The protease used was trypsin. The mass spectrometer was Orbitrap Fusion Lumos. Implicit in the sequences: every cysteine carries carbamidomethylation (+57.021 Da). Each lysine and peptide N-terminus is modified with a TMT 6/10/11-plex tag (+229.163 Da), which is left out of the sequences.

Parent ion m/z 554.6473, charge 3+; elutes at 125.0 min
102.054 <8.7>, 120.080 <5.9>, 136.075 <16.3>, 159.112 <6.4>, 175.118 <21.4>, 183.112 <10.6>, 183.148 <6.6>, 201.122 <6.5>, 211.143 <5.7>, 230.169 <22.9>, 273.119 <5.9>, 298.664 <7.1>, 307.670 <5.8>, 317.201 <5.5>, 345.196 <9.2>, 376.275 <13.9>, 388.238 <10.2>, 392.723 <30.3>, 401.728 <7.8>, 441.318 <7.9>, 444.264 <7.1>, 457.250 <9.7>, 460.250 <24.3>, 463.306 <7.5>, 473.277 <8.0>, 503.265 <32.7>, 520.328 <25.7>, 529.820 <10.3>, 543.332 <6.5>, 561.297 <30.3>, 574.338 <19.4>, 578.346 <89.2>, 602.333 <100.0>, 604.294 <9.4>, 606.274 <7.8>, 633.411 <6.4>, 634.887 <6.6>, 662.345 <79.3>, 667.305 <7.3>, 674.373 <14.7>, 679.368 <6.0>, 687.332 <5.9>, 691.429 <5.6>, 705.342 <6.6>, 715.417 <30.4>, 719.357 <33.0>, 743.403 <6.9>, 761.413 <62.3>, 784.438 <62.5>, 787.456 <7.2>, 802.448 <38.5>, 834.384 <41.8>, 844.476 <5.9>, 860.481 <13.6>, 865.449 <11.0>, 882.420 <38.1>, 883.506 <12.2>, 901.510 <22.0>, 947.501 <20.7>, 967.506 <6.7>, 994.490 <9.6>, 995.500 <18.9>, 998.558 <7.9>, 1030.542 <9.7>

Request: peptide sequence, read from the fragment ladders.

The precursor m/z of 554.6473 at charge 3+ translates to a neutral mass of 1660.920 Da.

Stepping through the y ions from the C-terminus, beginning from water plus a proton (19.018):
y1 175.118: +156.100 = R
y? 460.250: +285.132 = maybe E + R, or V + W; order not shown
y? 561.297: +101.047 = T
y? 662.345: +101.048 = T
y? 761.413: +99.068 = V
y? 860.481: +99.068 = V
From: last y ion; to: whole peptide (MH+); difference: 801.45 = an unread stretch

We read the b series from the N-terminus, starting from a proton (1.007):
b1 345.196: +344.189 = D with the terminal +229.16
b3 503.265: +158.069 = maybe A + S, or G + T; order not shown
b4 602.333: +99.068 = V
b5 715.417: +113.084 = L/I
b6 802.448: +87.031 = S
b7 901.510: +99.062 = V

That gives D[158.069 Da]VLSVVTT[285.132 Da]R; these steps do not settle the rest. Leu and Ile weigh the same, so both are written L.

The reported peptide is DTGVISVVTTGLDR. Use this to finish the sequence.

TG weighs 158.069, for the gap of 158.069.
GLD weighs 285.132, for the gap of 285.132.
The peptide's calculated mass is 1660.920 Da.

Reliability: 99%
Assigned peaks:
mz,ion
602.33,b4
662.35,y6
784.44,b6-H2O
761.41,y7
802.45,b6
503.27,b3
715.42,b5
561.30,y5
460.25,y4
230.17,tag ion
901.51,b7
175.12,y1
574.34,a4
860.48,y8
883.51,b7-H2O
183.11,int(IS-H2O)
345.20,b1
743.40,y7-H2O
201.12,int(IS)
273.12,y2-NH3
317.20,a1
Likely also present: AIEMLGGELGSK/3 at m/z 554.99, with y1 376.28, y2 463.31, y3 520.33, b3 543.33, y4 633.41, b4 674.37, b5 787.46, b6 844.48, b8 1030.54